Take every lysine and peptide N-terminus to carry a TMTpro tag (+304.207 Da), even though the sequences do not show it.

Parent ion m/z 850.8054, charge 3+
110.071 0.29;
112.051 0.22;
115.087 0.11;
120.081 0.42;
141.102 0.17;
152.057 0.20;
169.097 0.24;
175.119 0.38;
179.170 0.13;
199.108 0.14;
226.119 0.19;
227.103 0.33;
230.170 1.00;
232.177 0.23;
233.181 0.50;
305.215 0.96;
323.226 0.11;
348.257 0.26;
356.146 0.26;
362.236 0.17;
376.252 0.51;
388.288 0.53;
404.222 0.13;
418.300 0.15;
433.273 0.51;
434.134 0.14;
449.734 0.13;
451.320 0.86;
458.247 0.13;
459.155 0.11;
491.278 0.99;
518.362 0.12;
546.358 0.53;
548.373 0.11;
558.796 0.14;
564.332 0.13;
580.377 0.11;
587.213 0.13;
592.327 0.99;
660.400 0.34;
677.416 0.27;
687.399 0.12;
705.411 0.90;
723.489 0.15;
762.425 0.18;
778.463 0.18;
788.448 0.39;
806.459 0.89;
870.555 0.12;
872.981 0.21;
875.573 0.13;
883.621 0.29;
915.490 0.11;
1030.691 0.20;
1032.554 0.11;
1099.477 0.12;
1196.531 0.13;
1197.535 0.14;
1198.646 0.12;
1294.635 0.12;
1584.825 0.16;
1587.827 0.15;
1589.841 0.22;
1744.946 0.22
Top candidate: ADTLTPEECQQFKK (99%)
Theoretical neutral mass: 2549.3981 Da; Mass error: -1.5 ppm; Explained intensity: 53%; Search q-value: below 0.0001; From protein: Septin-7 (SEPTIN7, Q16181); Location: 196-209; Species: Homo sapiens; Precursor neutral mass: 2549.394 Da; Order taken from the database: P6-E7, E8-Q11
Peak annotations: 120.08 [F immonium]; 199.11 [int. TP]; 227.10 [int. PE]; 305.22 [intact tag]; 348.26 [a1]; 356.15 [int. PEE]; 376.25 [b1]; 451.32 [y1]; 459.16 [int. PEEC]; 491.28 [b2]; 564.33 [a3]; 580.38 [int. FK]; 587.21 [int. PEECQ]; 592.33 [b3]; 677.42 [a4]; 687.40 [b4-H2O]; 705.41 [b4]; 778.46 [a5]; 788.45 [b5-H2O]; 806.46 [b5]; 872.98 [y9^2]; 883.62 [y2]; 1030.69 [y3]; 1032.55 [b7]; 1744.95 [y9]

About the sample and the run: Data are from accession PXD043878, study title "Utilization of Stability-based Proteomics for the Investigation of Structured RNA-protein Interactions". The sample originates from Homo sapiens. Protein digestion was performed with trypsin. Data were collected with HCD fragmentation on Orbitrap Exploris 480.